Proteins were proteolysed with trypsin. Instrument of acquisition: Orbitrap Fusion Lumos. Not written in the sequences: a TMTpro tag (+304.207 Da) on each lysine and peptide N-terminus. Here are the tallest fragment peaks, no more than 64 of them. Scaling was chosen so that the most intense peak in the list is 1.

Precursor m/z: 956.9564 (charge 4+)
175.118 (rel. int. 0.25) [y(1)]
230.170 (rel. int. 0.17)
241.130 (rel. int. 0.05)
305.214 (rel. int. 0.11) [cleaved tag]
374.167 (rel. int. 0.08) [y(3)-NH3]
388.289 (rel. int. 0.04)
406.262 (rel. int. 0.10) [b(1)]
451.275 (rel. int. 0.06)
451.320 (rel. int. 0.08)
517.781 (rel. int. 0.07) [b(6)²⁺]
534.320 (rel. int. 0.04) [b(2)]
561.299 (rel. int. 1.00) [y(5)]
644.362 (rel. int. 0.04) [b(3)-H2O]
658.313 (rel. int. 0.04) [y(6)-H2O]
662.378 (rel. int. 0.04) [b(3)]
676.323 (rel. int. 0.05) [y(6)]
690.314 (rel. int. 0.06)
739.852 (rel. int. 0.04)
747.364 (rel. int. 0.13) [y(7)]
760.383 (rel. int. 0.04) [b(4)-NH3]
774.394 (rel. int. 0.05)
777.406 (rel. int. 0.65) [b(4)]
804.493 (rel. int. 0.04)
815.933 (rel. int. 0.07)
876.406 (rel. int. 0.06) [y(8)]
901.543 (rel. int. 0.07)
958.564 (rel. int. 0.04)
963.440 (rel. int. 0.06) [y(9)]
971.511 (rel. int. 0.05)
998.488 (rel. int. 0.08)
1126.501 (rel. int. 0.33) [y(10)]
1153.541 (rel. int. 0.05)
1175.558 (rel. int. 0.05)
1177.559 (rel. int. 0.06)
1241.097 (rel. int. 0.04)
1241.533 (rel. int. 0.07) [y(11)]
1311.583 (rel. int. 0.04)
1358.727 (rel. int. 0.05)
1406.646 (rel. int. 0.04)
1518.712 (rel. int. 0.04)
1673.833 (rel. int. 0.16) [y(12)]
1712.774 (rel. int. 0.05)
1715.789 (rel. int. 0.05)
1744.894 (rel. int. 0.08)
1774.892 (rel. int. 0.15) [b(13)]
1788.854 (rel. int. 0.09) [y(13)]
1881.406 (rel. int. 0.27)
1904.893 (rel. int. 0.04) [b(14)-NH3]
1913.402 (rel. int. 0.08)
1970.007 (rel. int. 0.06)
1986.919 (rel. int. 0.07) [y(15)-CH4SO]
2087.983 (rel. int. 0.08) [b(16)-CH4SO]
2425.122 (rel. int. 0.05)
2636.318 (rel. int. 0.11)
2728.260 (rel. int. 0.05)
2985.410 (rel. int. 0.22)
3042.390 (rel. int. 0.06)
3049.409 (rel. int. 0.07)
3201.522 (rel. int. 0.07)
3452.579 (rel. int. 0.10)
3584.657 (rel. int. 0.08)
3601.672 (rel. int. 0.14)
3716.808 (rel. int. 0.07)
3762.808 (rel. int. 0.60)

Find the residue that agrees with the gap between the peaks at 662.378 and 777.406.
The gap comes to 115.028. The residue that fits is aspartate (D), residue mass 115.027.

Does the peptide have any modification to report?
Yes, this peptide has oxidation on M14.

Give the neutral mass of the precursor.
The calculation (m/z − 1.00728) × 4 returns 3823.796 Da.

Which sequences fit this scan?
TQQDTRPAEQSLDM(ox)DDKDYSEADGLSER - confident

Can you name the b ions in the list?
b1, b2, b3, b4, b6 and b13.

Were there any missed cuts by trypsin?
1 found, after K17.